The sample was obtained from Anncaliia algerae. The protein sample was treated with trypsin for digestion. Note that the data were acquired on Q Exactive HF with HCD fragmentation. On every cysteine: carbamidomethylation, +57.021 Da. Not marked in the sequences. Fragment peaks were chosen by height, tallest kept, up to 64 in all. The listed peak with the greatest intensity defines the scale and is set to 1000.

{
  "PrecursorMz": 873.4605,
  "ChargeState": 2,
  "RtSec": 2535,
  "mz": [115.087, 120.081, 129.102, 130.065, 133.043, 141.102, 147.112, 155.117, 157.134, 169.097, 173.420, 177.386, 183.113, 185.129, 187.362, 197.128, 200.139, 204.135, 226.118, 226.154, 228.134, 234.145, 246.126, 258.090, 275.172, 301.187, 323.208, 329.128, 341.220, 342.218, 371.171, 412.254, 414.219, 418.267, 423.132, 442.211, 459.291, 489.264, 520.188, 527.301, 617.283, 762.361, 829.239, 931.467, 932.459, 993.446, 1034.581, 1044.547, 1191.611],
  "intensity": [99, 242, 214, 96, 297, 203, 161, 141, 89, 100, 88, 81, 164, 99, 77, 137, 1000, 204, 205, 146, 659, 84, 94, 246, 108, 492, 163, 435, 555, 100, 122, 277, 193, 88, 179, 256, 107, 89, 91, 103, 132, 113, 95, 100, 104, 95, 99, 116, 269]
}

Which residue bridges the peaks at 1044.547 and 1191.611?
A gap of 147.064 fits phenylalanine (F), residue mass 147.068.

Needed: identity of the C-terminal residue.
Lysine, symbol K.

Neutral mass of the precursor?
1744.906 Da, obtained as 2 × (m/z − 1.00728).

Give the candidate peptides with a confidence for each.
1. APCIIFLDEIDAIGAK (99%)

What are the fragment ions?
200.139: y2-H2O; 329.128: b3; 133.043: immonium C(cam); 1191.611: y11; 442.211: b4; 120.081: immonium F; 129.102: y1-H2O; 141.102: a2; 414.219: a4; 147.112: y1; 371.171: int PCI; 1044.547: y10; 275.172: y3; 459.291: y5; 931.467: y9; 169.097: b2

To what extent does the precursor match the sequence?
Computed m/z 873.4608, giving -0.3 ppm error.

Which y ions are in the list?
y1, y3, y5, y9, y10 and y11.

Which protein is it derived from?
AAA+ ATPase domain-containing protein (H312_01822, A0A059F184), residues 230 to 245.